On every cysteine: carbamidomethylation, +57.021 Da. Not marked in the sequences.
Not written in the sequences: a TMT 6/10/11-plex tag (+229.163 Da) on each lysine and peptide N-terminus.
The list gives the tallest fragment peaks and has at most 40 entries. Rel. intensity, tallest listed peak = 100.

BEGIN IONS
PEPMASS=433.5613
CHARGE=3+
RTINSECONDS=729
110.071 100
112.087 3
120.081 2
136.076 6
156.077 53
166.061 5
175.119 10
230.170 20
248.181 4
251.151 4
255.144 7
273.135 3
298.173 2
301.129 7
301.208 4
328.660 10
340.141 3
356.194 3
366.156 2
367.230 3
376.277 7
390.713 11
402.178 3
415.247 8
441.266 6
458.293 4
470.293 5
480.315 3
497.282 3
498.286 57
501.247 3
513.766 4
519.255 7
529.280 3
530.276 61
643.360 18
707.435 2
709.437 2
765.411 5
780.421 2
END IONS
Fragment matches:
y1	156.077
y2	255.144
y3	356.194
y4	519.255
y5(2+)	328.660
b1	301.208
b2	415.247
b3	530.276
b4	643.360
b5	780.421
b5(2+)	390.713
y4-18	501.247
b7-18(2+)	513.766
internal IH	251.151
internal HY-28	273.135
internal HY	301.129
internal HYT	402.178
immonium H	110.071
immonium Y	136.076
tag ion	230.170
Suggested sequence: ANDIHYTVH
Match confidence: 0.99
Other candidates: none close
Modified residues: only the fixed ones; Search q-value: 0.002; Source protein: Tripeptidyl-peptidase 2 (TPP2, A0A1D5P774); Protein positions: 524-532; Species: Gallus gallus; Precursor neutral mass: 1297.662 Da; Stretches of unproven order: none

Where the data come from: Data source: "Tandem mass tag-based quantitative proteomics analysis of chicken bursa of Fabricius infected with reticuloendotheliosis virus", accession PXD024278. The biological material was derived from Gallus gallus. The digesting enzyme was trypsin. Instrument and fragmentation method: Q Exactive Plus, HCD.